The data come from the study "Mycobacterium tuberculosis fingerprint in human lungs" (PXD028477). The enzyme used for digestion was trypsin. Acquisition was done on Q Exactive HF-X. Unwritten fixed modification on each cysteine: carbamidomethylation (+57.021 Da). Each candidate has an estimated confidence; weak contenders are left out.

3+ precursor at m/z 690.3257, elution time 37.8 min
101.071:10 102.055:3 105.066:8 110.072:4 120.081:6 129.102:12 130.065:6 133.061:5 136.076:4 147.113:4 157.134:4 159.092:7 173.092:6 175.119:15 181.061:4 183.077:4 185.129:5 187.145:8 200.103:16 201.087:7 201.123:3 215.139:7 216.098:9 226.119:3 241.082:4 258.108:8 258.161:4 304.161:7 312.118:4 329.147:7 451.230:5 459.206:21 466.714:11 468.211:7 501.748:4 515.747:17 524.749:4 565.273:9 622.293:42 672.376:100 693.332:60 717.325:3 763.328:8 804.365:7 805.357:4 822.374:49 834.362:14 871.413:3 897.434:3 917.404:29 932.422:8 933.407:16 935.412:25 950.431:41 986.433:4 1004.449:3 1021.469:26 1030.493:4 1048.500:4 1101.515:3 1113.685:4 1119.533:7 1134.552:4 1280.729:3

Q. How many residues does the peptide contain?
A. A total of 19 residues.

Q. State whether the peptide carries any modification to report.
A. Yes, the peptide is modified: oxidation on M3.

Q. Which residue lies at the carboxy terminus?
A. It is arginine (R).

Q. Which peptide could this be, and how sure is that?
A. AEM[Oxidation]KTDAATLAQEAGNFER
Certainty: 99%
Lower-ranked matches: none close

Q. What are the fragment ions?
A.
175.119 y1
304.161 y2
451.230 y3
226.119 y3^2+
565.273 y4
622.293 y5
693.332 y6
822.374 y7
950.431 y8
1021.469 y9
1134.552 y10
201.087 b2
763.328 b7
834.362 b8
935.412 b9
468.211 b9^2+
1048.500 b10
524.749 b10^2+
1119.533 b11
804.365 y7-H2O
932.422 y8-H2O
933.407 y8-NH3
466.714 y8-H2O^2+
1004.449 y9-NH3
183.077 b2-H2O
871.413 b9-CH4SO
917.404 b9-H2O
459.206 b9-H2O^2+
1030.493 b10-H2O
515.747 b10-H2O^2+
1101.515 b11-H2O
173.092 a2
157.134 int LA-CO
185.129 int LA
187.145 int TL-CO
200.103 int AQ
215.139 int TL
258.108 int QE
329.147 int AQE
101.071 imm Q
102.055 imm E
120.081 imm F